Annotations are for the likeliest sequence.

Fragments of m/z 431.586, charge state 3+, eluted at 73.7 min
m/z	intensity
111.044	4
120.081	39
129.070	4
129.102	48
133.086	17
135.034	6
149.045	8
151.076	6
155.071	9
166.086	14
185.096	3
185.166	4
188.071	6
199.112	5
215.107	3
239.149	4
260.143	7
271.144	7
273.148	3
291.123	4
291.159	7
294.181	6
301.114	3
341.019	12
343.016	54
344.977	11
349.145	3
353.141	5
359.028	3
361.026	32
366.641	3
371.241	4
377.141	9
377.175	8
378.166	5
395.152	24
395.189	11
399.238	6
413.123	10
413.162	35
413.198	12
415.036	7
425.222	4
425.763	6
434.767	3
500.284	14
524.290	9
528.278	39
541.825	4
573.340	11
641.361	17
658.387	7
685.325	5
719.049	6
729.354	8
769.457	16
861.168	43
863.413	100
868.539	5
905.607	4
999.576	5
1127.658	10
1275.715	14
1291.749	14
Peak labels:
| m/z | ion |
|---|---|
| 120.081 | Imm-F |
| 166.086 | y1+ |
| 294.181 | y2+ |
| 371.241 | a3+ |
| 399.238 | b3+ |
| 425.222 | y3+ |
| 425.763 | b7-H2O++ |
| 434.767 | b7++ |
| 500.284 | b8++ |
| 524.290 | y4+ |
| 528.278 | b4+ |
| 641.361 | b5+ |
| 769.457 | b6+ |
| 999.576 | b8+ |
| 1127.658 | b9+ |
Top hit: REIELKVMKF (99%)
PTMs: none
Molecular formula: C59H101N15O15S
Matched intensity: 24%
Backbone bonds with an ion: 7 of 9
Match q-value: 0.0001
Protein match: U2 snRNP-associated SURP motif-containing protein (U2SURP, O15042)
Position in protein: 845-854
Neutral mass: 1291.736 Da
Order not shown by the fragments: R1-I3

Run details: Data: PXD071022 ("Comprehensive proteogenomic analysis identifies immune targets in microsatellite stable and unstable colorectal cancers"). Species sampled: Homo sapiens. Sample details: material: primary tumor tissue (sigmoid colon); clinical group: colon adenocarcinoma; extract: HLA class I peptides (W6/32 immunoprecipitation). A protease was not used on the sample before the peptides were measured. Recorded on Orbitrap Ascend.